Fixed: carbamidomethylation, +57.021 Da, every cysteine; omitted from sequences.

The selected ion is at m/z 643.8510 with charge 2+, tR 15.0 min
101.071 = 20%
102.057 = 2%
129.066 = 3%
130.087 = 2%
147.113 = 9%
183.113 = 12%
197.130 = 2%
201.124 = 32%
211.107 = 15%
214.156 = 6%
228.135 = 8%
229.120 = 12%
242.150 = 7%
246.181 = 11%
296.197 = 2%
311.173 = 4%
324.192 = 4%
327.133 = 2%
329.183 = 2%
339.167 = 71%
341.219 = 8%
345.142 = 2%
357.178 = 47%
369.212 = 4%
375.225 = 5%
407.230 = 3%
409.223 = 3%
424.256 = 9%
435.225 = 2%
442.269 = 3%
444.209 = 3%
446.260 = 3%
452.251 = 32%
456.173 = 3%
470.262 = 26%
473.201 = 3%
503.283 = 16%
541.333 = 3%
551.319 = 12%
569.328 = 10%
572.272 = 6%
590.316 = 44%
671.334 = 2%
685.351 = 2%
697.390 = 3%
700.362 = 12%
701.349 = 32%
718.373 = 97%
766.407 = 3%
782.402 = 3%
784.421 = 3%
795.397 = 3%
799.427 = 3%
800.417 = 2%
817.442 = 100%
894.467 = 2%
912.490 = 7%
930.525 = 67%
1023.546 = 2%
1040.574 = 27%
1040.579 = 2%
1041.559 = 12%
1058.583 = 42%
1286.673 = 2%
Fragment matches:
y1 +K 147.113
y7 718.373
y8 +V 817.442
y8 2+ 409.223
y9 +L 930.525
y10 +Q 1058.583
b2 +VE 229.120
b3 +Q 357.178
b4 +L 470.262
b5 +V 569.328
y1-NH3 130.087
y4-NH3 444.209
y7-H2O 700.362
y7-NH3 701.349
y8-H2O 799.427
y8-NH3 800.417
y10-H2O 1040.574
y10-NH3 1041.559
b2-H2O 211.107
b3-H2O 339.167
b4-H2O 452.251
b5-H2O 551.319
a2 201.124
a3 329.183
a4 442.269
a5 541.333
int(QL-CO) 214.156
int(QL) 242.150
int(QLV) 341.219
Imm-Q 101.071
Imm-E 102.057
Matches:
* VEQLVSAVEGQK	0.60
* EVQLVSAVEGQK	0.30
Two adjacent residues could be the other way round.
Measured neutral mass: 1285.687 Da

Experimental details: Species in the dataset: Homo sapiens and Trypanosoma cruzi cruzi. The sample was digested using trypsin. Data acquired on TripleTOF 6600.